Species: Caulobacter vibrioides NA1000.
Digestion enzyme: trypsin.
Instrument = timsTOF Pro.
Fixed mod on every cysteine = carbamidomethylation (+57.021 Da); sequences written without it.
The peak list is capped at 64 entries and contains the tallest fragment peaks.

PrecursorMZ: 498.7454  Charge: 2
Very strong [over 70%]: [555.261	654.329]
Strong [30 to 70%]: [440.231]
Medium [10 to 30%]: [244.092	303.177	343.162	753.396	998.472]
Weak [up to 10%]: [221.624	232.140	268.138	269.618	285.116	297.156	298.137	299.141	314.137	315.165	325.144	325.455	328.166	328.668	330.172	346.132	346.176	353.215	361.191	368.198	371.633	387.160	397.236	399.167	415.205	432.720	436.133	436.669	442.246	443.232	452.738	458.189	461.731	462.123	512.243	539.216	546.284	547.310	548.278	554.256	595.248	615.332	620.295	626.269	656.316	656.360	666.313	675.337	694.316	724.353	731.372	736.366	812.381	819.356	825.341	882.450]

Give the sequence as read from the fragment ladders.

For the precursor at m/z 498.7454 in charge state 2+, the neutral mass is 995.476 Da.

Here is the y series, read from the C-terminus and starting from water plus a proton (19.018):
y2 232.140: +213.122 = a gap consistent with G + R, or N + V
y3 303.177: +71.037 = A
y4 440.231: +137.054 = H
y5 555.261: +115.030 = maybe D
y6 654.329: +99.068 = V
y7 753.396: +99.067 = V
y8 882.450: +129.054 = E
From the final y ion to the full peptide (MH+): 114.03 = maybe N, or G + G

Here is the b series, read from the N-terminus and starting from a proton (1.007):
b? 244.092: +243.085 = a gap consistent with D + Q, or E + N, or G + W
b? 343.162: +99.070 = V
b? 694.316: +351.154 = a gap that this step does not resolve
Difference between MH+ less water and the last b ion: 284.16 = a gap consistent with Q + R

Together the steps give <gap 114.03>EVV<gap 115.030>HA<gap 213.122>, with each open stretch written as its mass.

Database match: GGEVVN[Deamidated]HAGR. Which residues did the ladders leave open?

- GG: calculated 114.043, observed 114.03
- N[Deamidated]: calculated 115.027, observed 115.030
- GR: calculated 213.123, observed 213.122
Its calculated mass is 995.478 Da, and the precursor gives 995.476.

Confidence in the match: confident, 99%
What each peak is: 654.329 y6, 555.261 y5, 440.231 y4, 244.092 b3, 753.396 y7, 303.177 y3, 343.162 b4, 694.316 b7, 432.720 y8-H2O^2, 736.366 y7-NH3, 232.140 y2, 882.450 y8, 315.165 a4, 269.618 y5-NH3^2